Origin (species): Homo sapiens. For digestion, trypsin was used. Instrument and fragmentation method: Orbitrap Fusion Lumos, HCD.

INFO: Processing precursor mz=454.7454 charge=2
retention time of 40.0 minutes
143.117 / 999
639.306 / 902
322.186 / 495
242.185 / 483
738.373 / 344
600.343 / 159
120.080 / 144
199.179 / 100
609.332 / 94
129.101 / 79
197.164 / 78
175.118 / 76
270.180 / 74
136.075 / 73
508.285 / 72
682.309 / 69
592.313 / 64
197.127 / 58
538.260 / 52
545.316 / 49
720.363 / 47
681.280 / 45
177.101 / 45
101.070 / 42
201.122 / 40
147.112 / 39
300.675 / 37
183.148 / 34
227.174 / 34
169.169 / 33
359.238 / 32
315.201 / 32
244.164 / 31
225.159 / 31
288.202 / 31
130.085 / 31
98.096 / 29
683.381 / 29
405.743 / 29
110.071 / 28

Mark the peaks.
175.118,y1
322.186,y2
538.260,y4
639.306,y5
738.373,y6
270.180,b2
720.363,y6-H2O
143.117,a1
242.185,a2
201.122,int. VT
120.080,imm F

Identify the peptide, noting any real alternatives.
(cam)-IVTTDFR
Probability correct: 85%
Other candidates: something unlisted (confidence 15%)